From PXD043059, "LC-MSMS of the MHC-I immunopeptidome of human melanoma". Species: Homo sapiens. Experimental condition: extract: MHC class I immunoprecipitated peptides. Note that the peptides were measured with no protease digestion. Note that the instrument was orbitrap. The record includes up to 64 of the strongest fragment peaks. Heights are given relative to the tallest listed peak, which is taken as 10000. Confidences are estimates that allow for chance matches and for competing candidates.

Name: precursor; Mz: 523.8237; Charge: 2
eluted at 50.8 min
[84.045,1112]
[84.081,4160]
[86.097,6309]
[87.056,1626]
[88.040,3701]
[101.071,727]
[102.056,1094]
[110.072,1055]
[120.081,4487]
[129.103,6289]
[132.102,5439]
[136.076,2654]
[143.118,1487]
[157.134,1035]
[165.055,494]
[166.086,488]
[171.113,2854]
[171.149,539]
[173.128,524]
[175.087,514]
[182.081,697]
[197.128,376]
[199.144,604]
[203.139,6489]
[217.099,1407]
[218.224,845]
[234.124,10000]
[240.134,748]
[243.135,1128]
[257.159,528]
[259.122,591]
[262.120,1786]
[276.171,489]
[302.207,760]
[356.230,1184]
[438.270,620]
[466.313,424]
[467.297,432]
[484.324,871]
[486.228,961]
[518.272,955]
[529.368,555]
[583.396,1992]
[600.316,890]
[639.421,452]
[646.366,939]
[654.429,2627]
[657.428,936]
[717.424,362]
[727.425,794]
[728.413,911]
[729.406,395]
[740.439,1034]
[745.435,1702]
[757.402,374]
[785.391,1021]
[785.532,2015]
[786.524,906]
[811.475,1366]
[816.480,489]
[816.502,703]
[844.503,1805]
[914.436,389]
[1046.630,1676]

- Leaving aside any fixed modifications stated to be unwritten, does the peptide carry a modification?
  No, nothing to report.

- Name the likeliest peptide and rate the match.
  NFKQKVVAL - 0.99

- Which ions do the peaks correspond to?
  84.045 = imm(Q-NH3), 84.081 = imm(K-NH3), 86.097 = imm(L/I), 87.056 = a1, 101.071 = imm(Q), 120.081 = imm(F), 132.102 = y1, 143.118 = VA-CO internal, 171.113 = VA internal, 171.149 = VV-CO internal, 199.144 = VV internal, 203.139 = y2, 234.124 = a2, 257.159 = KQ internal, 262.120 = b2, 276.171 = FK internal, 302.207 = y3, 356.230 = QKV internal, 484.324 = KQKV internal, 518.272 = b4, 529.368 = y5, 646.366 = b5, 657.428 = y6, 727.425 = b6-H2O, 728.413 = b6-NH3, 745.435 = b6, 844.503 = b7, 1046.630 = precursor

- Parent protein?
  Phosphofurin acidic cluster sorting protein 2 (PACS2, Q86VP3), residues 250 to 258.